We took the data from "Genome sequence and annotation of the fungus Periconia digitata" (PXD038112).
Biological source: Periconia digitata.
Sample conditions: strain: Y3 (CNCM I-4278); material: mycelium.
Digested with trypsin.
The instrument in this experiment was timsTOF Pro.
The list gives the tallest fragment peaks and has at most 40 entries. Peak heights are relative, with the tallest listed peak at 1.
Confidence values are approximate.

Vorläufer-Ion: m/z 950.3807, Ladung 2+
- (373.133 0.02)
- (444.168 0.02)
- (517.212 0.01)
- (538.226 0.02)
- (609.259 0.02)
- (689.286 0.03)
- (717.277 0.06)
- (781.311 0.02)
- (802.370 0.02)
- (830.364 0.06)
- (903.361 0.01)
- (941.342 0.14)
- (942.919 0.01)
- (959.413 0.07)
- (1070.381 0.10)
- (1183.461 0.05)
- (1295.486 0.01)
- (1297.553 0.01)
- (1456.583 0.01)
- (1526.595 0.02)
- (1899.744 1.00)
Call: GDAEAC[Carbamidomethyl]LLEC[Carbamidomethyl]GDAC[Carbamidomethyl]GSSK
Conf.: probable
Lower-ranked matches: -
Modifications: carbamidomethylation on C6, carbamidomethylation on C10 and carbamidomethylation on C14
Theoretical neutral mass: 1898.7445 Da
Precursor mass error: +1.3 ppm
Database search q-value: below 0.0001
Protein: Cation efflux protein (PDIGIT_LOCUS2067, A0A9W4U4D6)
Location: 497-514
Species: Periconia digitata
Measured neutral mass: 1898.747 Da
Marked peaks: b4 at 373.13 | b5 at 444.17 | y5 at 538.23 | y6 at 609.26 | a7 at 689.29 | b7 at 717.28 | y8 at 781.31 | a8 at 802.37 | b8 at 830.36 | y9 at 941.34 | b9 at 959.41 | y10 at 1070.38 | y11 at 1183.46 | y13 at 1456.58 | parent at 1899.74